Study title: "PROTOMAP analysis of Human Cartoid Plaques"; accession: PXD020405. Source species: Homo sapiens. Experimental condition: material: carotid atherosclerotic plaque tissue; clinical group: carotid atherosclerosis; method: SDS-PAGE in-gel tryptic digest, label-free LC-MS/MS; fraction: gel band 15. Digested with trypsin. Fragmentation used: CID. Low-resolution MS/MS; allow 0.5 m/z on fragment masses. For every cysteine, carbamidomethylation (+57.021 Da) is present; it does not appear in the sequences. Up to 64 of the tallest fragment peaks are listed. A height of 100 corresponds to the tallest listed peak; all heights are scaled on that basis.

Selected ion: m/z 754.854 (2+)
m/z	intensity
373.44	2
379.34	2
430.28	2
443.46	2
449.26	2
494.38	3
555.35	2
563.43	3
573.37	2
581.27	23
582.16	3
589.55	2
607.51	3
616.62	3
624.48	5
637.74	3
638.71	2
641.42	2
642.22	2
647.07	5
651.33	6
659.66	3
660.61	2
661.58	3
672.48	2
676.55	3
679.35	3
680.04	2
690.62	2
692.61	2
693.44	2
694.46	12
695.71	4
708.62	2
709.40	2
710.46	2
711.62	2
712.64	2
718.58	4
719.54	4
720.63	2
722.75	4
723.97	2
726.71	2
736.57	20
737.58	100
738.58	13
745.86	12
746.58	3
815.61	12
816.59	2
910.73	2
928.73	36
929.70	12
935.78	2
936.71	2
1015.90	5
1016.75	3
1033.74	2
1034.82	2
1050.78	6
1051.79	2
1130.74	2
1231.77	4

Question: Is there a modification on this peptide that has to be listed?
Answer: Negative.

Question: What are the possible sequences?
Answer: TDLEKDIISDTSGD
Certainty: 0.99

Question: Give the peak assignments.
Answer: y4 379.34; y5 +D 494.38; y6 +S 581.27; y7 +I 694.46; y10 +KDI 1050.78; y12++ +LE 647.07; b7 815.61; b8 +I 928.73; b10 +SD 1130.74; b11 +T 1231.77; y6-H2O 563.43; y7-H2O 676.55; b8-H2O 910.73; precursor-H2O++ 745.86; y6 isotope 582.16; b7 isotope 816.59; b8 isotope 929.70; y10 isotope 1051.79

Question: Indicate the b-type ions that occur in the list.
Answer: b7, b8, b10 and b11.

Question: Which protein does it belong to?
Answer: Annexin A2 (ANXA2, P07355), residues 153 to 166 (not unique: other genes encoding it, 1).